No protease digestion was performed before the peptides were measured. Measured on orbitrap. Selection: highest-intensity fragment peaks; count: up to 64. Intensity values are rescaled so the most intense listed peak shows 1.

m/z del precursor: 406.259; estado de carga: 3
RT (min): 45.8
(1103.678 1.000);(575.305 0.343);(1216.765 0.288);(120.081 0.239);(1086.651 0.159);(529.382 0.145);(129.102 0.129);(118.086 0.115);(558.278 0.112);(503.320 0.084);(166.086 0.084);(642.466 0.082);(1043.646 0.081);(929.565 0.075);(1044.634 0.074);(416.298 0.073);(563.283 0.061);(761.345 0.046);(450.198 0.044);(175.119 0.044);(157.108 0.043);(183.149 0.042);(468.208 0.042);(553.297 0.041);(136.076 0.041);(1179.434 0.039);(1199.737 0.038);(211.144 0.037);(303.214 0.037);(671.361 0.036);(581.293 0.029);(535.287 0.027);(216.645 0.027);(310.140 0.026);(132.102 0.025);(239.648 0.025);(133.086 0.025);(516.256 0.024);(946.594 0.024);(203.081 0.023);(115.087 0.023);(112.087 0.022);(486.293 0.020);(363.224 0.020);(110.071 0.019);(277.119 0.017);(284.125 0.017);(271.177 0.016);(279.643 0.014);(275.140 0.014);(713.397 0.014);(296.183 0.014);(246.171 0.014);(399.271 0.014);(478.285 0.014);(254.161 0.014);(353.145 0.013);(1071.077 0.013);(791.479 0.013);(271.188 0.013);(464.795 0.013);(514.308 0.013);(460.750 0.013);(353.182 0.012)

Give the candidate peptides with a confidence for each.
RRFDLLKRI
Posterior probability: 0.99
Alternatives: none close

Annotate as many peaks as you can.
  132.102 y1
  416.298 y3
  529.382 y4
  642.466 y5
  157.108 b2++
  575.305 b4
  929.565 b7
  271.177 y2-NH3
  399.271 y3-NH3
  296.183 b2-NH3
  558.278 b4-NH3
  279.643 b4-NH3++
  671.361 b5-NH3
  1216.765 p
  112.087 imm. R-NH3
  120.081 imm. F

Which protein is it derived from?
CASP8 and FADD-like apoptosis regulator (CFLAR, O15519), residues 63 to 71.

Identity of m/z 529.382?
The annotation at m/z 529.382 is y4, which stands for the last 4 residues (LKRI), charge 1+.

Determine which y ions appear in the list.
y1, y3, y4 and y5.

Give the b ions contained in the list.
b2, b4 and b7.